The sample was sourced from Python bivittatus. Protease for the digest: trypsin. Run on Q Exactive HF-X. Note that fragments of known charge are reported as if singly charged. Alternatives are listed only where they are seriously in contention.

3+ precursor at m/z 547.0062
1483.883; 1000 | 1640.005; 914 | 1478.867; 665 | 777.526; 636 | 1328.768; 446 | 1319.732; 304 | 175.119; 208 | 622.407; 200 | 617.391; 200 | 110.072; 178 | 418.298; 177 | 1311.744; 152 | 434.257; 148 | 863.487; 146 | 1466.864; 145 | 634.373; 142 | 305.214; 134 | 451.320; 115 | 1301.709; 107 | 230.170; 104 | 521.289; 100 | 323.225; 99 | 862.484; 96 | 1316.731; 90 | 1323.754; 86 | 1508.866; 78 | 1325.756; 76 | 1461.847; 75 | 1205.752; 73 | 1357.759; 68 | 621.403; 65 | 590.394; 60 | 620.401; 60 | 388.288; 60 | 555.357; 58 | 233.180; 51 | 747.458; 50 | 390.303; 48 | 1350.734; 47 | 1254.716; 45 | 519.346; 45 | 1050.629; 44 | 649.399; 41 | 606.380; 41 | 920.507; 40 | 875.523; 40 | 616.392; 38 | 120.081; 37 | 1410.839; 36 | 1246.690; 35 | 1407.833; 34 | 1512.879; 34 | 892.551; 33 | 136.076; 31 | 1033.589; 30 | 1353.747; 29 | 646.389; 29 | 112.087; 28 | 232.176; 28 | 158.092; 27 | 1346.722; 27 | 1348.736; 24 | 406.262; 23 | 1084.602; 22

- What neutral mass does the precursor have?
  (m/z − 1.00728) × 3 = 1637.997 Da.

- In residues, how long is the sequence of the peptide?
  It has 9 residues.

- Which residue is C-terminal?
  Arginine, R.

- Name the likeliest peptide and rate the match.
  {"[TMTpro]-ESLIDGIK[TMTpro]R": "85%", "[TMTpro]-ESILDGLK[TMTpro]R": "15%"}
Leucine and isoleucine cannot be told apart here.

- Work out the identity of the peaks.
  777.526 → y4
175.119 → y1
434.257 → b1
634.373 → b3
305.214 → intact tag
521.289 → b2
862.484 → b5
1205.752 → y8
590.394 → y2-NH3
747.458 → b4
606.380 → a3
875.523 → y5-NH3
892.551 → y5
112.087 → imm R-NH3
158.092 → y1-NH3
406.262 → a1